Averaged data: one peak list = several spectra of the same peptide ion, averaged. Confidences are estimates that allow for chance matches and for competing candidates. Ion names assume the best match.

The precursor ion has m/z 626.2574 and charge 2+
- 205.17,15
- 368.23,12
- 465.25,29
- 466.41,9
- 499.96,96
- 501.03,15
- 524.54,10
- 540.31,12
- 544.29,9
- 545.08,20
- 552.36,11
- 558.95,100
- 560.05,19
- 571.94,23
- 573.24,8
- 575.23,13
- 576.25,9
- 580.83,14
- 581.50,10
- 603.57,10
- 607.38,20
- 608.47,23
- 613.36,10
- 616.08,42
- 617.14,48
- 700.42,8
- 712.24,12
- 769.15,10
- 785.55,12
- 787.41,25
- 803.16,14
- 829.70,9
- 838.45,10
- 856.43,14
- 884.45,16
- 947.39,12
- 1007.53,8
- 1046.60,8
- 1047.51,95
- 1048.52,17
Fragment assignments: y1 +W at 205.17; y2 +Y at 368.23; y4 +GD at 540.31; y5 +C(cam) at 700.42; y6 +S at 787.41; b2 +(itraq8)-C(cam)S at 552.36; b3 +C(cam) at 712.24; b5 +GD at 884.45; b6 +Y at 1047.51; a5 at 856.43; b1 or y3-18 at 465.25; parent-18^2 at 617.14; b6 iso1 at 1048.52
First choice: (itraq8)-C(cam)SC(cam)GDYW
P(correct): 0.99
Elemental formula: C46[13C]7H74N13[15N]O17S2
Monoisotopic mass: 1250.5003 Da

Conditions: Organism(s): Arabidopsis thaliana. Peptides were fragmented with CID. MS2 resolution: low (0.5 m/z tolerance).